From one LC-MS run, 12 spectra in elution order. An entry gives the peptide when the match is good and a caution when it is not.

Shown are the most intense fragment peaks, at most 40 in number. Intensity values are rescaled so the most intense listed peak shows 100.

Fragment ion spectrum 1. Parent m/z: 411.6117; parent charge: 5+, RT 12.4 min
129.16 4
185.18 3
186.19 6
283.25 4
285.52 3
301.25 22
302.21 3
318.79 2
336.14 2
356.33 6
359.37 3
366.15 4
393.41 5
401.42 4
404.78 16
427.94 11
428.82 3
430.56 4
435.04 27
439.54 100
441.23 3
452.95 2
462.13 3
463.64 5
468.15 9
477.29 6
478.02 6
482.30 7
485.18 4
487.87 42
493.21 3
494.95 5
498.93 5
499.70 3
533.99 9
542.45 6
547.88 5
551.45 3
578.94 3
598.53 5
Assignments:
* 427.94 = y7 2+
* 533.99 = y9 2+
* 598.53 = y10 2+
* 186.19 = b2
* 301.25 = b3
* 283.25 = b3-H2O
Proposed peptide: GKDLKETSEIVHN[Deamidated]GNHFK (prob. 60%) or GKDLKETSEIVHNGN[Deamidated]HFK (prob. 30%)
These differ only in where the modification sits.
Protein match: Fatty acid-binding protein, liver (FABP1, F6UL59)

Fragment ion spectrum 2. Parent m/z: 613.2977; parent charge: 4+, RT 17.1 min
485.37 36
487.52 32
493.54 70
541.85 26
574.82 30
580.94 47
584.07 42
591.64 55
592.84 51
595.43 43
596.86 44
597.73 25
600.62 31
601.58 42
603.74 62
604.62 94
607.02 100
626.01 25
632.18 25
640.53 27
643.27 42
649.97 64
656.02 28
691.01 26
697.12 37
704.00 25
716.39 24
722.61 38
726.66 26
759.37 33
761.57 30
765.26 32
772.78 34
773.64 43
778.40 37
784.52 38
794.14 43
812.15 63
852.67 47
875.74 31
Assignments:
* 485.37 = y5
* 643.27 = y7
* 794.14 = b14 2+
* 875.74 = b15 2+
* 656.02 = b18 3+
* 704.00 = b20 3+
* 632.18 = b17 3+ or b11-H2O 2+
Proposed peptide: VGEVC[Carbamidomethyl]HITC[Carbamidomethyl]KPAYAYGSAGSPPK as its M+1 isotope (prob. 55%)

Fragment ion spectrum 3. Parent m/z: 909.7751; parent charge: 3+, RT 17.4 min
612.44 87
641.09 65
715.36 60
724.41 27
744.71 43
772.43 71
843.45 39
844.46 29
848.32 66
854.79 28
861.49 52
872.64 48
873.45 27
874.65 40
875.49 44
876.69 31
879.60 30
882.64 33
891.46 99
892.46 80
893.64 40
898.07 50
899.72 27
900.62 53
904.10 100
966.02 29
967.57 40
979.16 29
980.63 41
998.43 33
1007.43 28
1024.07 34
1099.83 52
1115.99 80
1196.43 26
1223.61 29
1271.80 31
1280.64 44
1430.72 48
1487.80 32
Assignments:
* 715.36 = y7
* 772.43 = y8
* 843.45 = y9
* 1223.61 = y13
* 612.44 = y13 2+
* 1280.64 = y14
* 641.09 = y14 2+
* 872.64 = y19 2+
* 979.16 = y21 2+
* 1115.99 = y24 2+
* 1271.80 = y28 2+
* 848.32 = y28 3+
* 724.41 = b16 2+
* 1007.43 = b23 2+
* 904.10 = prec-H2O 3+
Proposed peptide: QGPSGASGERGPP[Oxidation]GPVGPP[Oxidation]GLAGPP[Oxidation]GESGR (prob. 30%)

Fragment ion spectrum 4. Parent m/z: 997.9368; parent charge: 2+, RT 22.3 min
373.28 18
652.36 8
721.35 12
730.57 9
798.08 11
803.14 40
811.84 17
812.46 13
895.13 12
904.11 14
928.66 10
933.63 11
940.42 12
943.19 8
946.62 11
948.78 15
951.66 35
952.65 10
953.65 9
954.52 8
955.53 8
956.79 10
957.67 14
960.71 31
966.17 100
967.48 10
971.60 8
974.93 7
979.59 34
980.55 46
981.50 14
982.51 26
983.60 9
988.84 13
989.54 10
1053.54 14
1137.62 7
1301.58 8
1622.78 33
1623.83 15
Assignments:
* 798.08 = y15 2+
* 940.42 = y17 2+
* 652.36 = b5
* 812.46 = b6
* 982.51 = b8
* 1053.54 = b9
* 1301.58 = b11
* 730.57 = b13 2+
* 1622.78 = b14
* 811.84 = b14 2+
* 904.11 = b16 2+
* 960.71 = b17 2+
* 1137.62 = b10-NH3
* 803.14 = b14-H2O 2+
* 951.66 = b17-H2O 2+
* 373.28 = y4 or a3
* 988.84 = prec-H2O 2+
* 983.60 = b8 M+1
* 1623.83 = b14 M+1
Proposed peptide: DRENHC[Carbamidomethyl]GIATM[Oxidation]ASYPSLG (prob. 99%)
Molecular formula: C81H127N25O30S2
Calculated mass: 1993.8622 Da
Bonds covered: 11 of 17
Protein match: Cathepsin L (CTSL, F7BZ41)

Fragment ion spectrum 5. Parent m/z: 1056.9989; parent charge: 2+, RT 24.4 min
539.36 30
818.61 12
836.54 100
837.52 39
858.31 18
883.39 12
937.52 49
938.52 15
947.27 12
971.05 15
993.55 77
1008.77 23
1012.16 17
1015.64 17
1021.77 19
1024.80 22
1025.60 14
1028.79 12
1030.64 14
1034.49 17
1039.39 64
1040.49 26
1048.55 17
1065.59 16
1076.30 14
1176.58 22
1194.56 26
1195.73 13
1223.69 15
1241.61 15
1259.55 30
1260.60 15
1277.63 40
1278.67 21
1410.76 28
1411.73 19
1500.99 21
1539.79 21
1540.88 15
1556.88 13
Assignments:
* 539.36 = y5
* 836.54 = y8
* 937.52 = y9
* 1065.59 = y10
* 1194.56 = y11
* 1410.76 = y13
* 1539.79 = y14
* 971.05 = y19 2+
* 1021.77 = y20 2+
* 1176.58 = b12
* 1277.63 = b13
* 818.61 = y8-H2O
* 1259.55 = b13-H2O
* 837.52 = y8 M+1
* 938.52 = y9 M+1
* 1195.73 = y11 M+1
* 1278.67 = b13 M+1
* 1411.73 = y13 M+1
* 1540.88 = y14 M+1
Proposed peptide: ATSAGSVESEEQTPSISGTFK (prob. 90%)
Molecular formula: C88H141N23O37
Calculated mass: 2111.9859 Da
Bonds covered: 9 of 20
Protein match: protein-glutamine gamma-glutamyltransferase (TGM3, F6YMM5)

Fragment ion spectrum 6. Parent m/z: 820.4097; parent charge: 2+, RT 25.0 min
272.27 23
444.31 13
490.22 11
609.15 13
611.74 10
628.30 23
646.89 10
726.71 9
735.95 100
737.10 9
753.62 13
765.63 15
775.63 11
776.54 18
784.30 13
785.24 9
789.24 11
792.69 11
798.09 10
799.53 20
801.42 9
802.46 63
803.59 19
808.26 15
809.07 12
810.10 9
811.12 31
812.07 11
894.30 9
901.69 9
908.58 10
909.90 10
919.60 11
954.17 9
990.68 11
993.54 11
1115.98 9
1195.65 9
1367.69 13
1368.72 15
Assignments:
* 272.27 = y2
* 444.31 = y4
* 628.30 = y6
* 799.53 = b8
* 1195.65 = b12
* 1367.69 = b14
* 993.54 = b10-H2O
* 811.12 = prec-H2O 2+
Proposed peptide: ETDNPGGQLVLAGDPR as its M+1 isotope (prob. 70%)

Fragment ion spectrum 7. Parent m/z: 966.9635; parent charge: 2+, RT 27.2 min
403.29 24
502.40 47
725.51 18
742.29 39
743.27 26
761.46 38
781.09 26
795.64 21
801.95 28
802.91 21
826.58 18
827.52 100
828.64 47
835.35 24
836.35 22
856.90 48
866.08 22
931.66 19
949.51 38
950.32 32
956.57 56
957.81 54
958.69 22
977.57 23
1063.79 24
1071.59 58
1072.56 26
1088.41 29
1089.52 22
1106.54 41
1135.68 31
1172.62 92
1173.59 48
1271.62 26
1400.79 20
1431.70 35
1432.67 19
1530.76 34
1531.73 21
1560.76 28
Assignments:
* 403.29 = y3
* 502.40 = y4
* 827.52 = y7
* 956.57 = y8
* 1071.59 = y9
* 1172.62 = y10
* 1271.62 = y11
* 1400.79 = y12
* 1560.76 = y13
* 781.09 = y13 2+
* 866.08 = y15 2+
* 761.46 = b7
* 977.57 = b9
* 1106.54 = b10
* 1431.70 = b13
* 1530.76 = b14
* 828.64 = y7 M+1
* 1072.56 = y9 M+1
* 1173.59 = y10 M+1
* 1432.67 = b13 M+1
* 1531.73 = b14 M+1
Proposed peptide: TTAVC[Carbamidomethyl]Q[Deamidated]VTDEPEVVVER (prob. 99%)
Molecular formula: C80H133N21O32S
Calculated mass: 1931.9146 Da
Bonds covered: 10 of 16
Protein match: protein-glutamine gamma-glutamyltransferase (TGM3, F6YMM5)

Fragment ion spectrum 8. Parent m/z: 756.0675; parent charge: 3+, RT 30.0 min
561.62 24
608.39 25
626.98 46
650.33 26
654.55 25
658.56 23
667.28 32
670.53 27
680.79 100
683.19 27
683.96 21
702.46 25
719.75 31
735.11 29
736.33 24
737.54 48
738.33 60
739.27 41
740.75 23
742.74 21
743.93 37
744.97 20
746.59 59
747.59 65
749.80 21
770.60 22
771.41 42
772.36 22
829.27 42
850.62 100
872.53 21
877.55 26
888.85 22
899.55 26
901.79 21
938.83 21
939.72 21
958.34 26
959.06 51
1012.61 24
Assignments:
* 608.39 = y6
* 771.41 = y7
* 899.55 = y8
* 1012.61 = y9
* 626.98 = b12 2+
* 829.27 = b15 2+
* 747.59 = y14 2+ or b14 2+
* 749.80 = prec-H2O 3+
* 772.36 = y7 M+1
Proposed peptide: YSALHAKPDGLVLQYGTAGFR as its M+2 isotope (prob. 75%)

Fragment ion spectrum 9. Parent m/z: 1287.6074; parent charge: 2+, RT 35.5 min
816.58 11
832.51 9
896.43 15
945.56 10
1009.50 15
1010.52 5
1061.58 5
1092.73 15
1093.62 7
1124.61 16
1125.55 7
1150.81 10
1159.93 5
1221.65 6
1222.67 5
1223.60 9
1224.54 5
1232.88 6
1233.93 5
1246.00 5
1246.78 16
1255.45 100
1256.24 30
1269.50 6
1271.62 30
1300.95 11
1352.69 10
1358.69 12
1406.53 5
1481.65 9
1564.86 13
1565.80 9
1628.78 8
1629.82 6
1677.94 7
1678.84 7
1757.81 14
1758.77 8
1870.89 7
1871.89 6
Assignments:
* 896.43 = y7
* 1009.50 = y8
* 1124.61 = y9
* 1223.60 = y10
* 1352.69 = y11
* 1481.65 = y12
* 1628.78 = y13
* 1757.81 = y14
* 1870.89 = y15
* 816.58 = b7
* 945.56 = b8
* 1221.65 = b10
* 1564.86 = b13
* 1677.94 = b14
* 1092.73 = b9 or y18 2+
* 1010.52 = y8 M+1
* 1125.55 = y9 M+1
* 1222.67 = b10 M+1
* 1224.54 = y10 M+1
* 1565.80 = b13 M+1
* 1629.82 = y13 M+1
* 1678.84 = b14 M+1
* 1758.77 = y14 M+1
* 1871.89 = y15 M+1
Proposed peptide: FLEANKIEFEEVDITM[Oxidation]SEEQR as its M+1 isotope (prob. 90%)
Molecular formula: C111H173N27O41S
Calculated mass: 2572.2003 Da
Bonds covered: 9 of 20
Protein match: SH3 domain binding glutamate rich protein like 2 (SH3BGRL2, A0A3Q2LPN3)

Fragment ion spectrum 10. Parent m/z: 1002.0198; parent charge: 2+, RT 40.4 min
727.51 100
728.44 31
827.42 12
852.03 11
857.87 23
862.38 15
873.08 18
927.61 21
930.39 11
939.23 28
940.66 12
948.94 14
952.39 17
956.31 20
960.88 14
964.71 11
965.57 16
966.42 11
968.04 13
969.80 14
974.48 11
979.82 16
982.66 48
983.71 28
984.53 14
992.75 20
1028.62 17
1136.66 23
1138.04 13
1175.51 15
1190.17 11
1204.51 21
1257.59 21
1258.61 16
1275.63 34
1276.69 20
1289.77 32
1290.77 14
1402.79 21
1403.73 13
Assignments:
* 727.51 = y7
* 927.61 = y9
* 1028.62 = y10
* 1289.77 = y12
* 1402.79 = y13
* 873.08 = y17 2+
* 827.42 = b8
* 974.48 = b9
* 1275.63 = b12
* 1257.59 = b12-H2O
* 992.75 = prec-H2O 2+
* 728.44 = y7 M+1
* 1276.69 = b12 M+1
* 1290.77 = y12 M+1
* 1403.73 = y13 M+1
Proposed peptide: AWGADVINM[Oxidation]TTVPEAVLAK as its M+1 isotope (prob. 90%)
Molecular formula: C89H144N22O28S
Calculated mass: 2001.0241 Da
Bonds covered: 7 of 18

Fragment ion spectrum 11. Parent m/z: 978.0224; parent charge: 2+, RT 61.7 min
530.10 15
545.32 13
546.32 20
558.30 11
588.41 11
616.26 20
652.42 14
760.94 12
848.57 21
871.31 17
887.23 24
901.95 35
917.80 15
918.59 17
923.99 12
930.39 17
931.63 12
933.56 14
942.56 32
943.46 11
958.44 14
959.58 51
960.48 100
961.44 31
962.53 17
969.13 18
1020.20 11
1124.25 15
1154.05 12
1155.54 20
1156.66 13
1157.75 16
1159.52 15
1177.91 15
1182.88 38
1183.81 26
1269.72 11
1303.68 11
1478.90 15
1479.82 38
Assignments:
* 652.42 = y5
* 1155.54 = y9
* 1478.90 = y12
* 545.32 = a5
* 1156.66 = y9 M+1
Proposed peptide: VDC[Carbamidomethyl]TPLLYQLVYQLTK as its M+1 isotope (prob. 25%) or VDC[Carbamidomethyl]TPLLYQ[Deamidated]LVYQLTK (prob. 20%)
The 1 Da shift has two readings: isotope or deamidation.

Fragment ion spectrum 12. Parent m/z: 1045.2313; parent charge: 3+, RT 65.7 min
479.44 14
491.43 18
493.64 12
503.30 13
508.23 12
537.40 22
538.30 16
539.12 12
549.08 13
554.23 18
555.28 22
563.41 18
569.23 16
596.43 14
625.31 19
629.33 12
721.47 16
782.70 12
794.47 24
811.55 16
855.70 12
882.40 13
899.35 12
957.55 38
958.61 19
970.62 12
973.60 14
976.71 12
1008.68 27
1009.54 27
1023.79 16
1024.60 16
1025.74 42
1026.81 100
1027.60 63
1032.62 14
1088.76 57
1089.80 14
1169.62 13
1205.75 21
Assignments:
* 794.47 = y6
* 957.55 = y7
* 479.44 = y7 2+
* 1169.62 = y9
* 555.28 = b7
* 1088.76 = b23 2+
* 625.31 = b8-NH3
* 973.60 = b21-H2O 2+
* 958.61 = y7 M+1
Proposed peptide: AAAAAAQSGTPGPVFVELPIDVLYPYFIVR as its M+1 isotope (prob. 60%)

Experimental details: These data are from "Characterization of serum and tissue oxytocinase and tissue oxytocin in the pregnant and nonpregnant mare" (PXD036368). Species: Equus caballus. Digest: trypsin. Tandem mass spectra were obtained on Orbitrap Fusion. The fragment scans are low resolution (about ±0.5 m/z).